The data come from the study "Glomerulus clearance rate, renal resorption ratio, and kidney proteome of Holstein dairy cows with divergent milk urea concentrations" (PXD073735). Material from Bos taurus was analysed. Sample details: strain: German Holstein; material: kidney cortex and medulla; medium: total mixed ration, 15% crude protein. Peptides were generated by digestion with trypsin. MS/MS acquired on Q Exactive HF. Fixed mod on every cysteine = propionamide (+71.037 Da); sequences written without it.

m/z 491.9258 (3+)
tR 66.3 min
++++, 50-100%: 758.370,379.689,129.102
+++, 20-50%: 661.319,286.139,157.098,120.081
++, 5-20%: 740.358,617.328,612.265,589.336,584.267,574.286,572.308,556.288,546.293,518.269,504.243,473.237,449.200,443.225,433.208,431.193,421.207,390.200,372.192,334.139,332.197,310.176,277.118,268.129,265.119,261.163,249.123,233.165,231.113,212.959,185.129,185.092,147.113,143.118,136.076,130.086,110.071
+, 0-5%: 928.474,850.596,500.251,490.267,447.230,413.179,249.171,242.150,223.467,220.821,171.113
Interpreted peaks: 147.113 y1 | 310.176 y2 | 473.237 y3 | 574.286 y4 | 661.319 y5 | 758.370 y6 | 379.689 y6++ | 928.474 y8 | 157.098 b2 | 286.139 b3 | 433.208 b4 | 546.293 b5 | 617.328 b6 | 130.086 y1-NH3 | 740.358 y6-H2O | 268.129 b3-H2O | 129.102 a2 | 589.336 a6 | 143.118 int AV-CO | 171.113 int AV | 185.092 int PS | 185.129 int LA | 249.123 int EF-CO | 265.119 int TY | 277.118 int EF | 332.197 int FLA | 372.192 int EFL-H2O | 390.200 int EFL | 449.200 int PSTY | 612.265 int PSTYY | 120.081 immonium F | 136.076 immonium Y
Interpretation: GVEFLAVPSTYYK (very high, 99%)
Modified residues: none
Calculated monoisotopic mass: 1472.7551 Da
Error: +0.3 ppm
Intensity explained: 79%
Cleavages seen: 11 of 12
Neutral mass: 1472.756 Da